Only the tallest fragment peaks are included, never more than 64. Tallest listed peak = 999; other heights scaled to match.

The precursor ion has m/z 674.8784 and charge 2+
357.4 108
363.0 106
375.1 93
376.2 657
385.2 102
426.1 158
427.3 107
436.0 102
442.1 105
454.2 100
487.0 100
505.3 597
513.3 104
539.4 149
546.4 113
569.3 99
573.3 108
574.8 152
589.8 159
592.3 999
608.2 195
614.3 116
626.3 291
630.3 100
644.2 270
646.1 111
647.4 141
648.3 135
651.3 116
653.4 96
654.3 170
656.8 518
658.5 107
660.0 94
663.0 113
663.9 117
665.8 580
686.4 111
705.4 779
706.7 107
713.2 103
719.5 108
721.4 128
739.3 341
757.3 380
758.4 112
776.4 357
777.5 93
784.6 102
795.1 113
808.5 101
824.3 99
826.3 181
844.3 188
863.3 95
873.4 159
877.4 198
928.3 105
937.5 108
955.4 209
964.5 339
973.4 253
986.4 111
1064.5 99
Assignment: EAALSTALSEK(tmt) [99%]
Mods: a TMT 6/10/11-plex tag on K11
Elemental formula: C55[13C]4H102N13[15N]O21
Theoretical neutral mass: 1347.7449 Da
Precursor error: -1.9 ppm
Share of listed intensity explained: 57%
Bonds covered: 9 of 10
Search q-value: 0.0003
Precursor neutral mass: 1347.742 Da
Assigned peaks: 376.2 is y1+; 385.2 is b4+; 454.2 is b5-H2O+; 505.3 is y2+; 539.4 is y8++; 573.3 is b6+; 574.8 is y9++; 592.3 is y3+; 626.3 is b7-H2O+; 644.2 is b7+; 665.8 is parent-H2O++; 705.4 is y4+; 739.3 is b8-H2O+; 757.3 is b8+; 776.4 is y5+; 777.5 is y5+ M+1; 844.3 is b9+; 877.4 is y6+; 955.4 is b10-H2O+; 964.5 is y7+; 973.4 is b10+

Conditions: The sample analysed here came from Homo sapiens. The digesting enzyme was trypsin. How were the spectra acquired? On Orbitrap Fusion, using CID. Fragment masses are of low resolution, good to about 0.5 m/z.